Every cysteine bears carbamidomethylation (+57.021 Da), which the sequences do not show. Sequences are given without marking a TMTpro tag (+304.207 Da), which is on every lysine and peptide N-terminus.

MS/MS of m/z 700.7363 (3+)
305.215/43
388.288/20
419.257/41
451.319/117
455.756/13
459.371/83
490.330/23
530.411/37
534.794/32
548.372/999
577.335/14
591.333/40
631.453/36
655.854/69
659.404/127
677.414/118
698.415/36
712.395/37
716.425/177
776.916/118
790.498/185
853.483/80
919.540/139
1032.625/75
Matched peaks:
451.319  y1 +K
548.372  y2 +P
677.414  y3 +E
790.498  y4 +L
919.540  y5 +E
1032.625  y6 +L
419.257  b1 +N
716.425  b4 +VPT
853.483  b5 +H
534.794  b7++ +TN
591.333  b8++ +L
655.854  b9++ +E
712.395  b10++ +L
776.916  b11++ +E
659.404  y3-H2O
698.415  b4-H2O
490.330  a2
305.215  whole tag
Top hit: NVPTHTNLELEPK (prob. 0.99)
PTMs: only the fixed ones
Precursor error: -0.1 ppm
Share of listed intensity explained: 92%
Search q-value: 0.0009
Species: Homo sapiens
Neutral mass: 2099.187 Da
Order not shown by the fragments: V2-T4, T6-N7

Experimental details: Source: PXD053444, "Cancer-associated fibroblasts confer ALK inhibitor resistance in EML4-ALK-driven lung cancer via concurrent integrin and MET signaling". Taxonomy: Homo sapiens. Recorded for this sample: run type: fraction series; extract: whole proteome (no phospho-enrichment); tmt channels: vehicle (DMSO) or ALK inhibitor (AL1), monoculture or coculture with fibroblasts, 4 replicates each; fraction: 12. The enzyme used for digestion was trypsin. What were the spectra measured on? Q Exactive.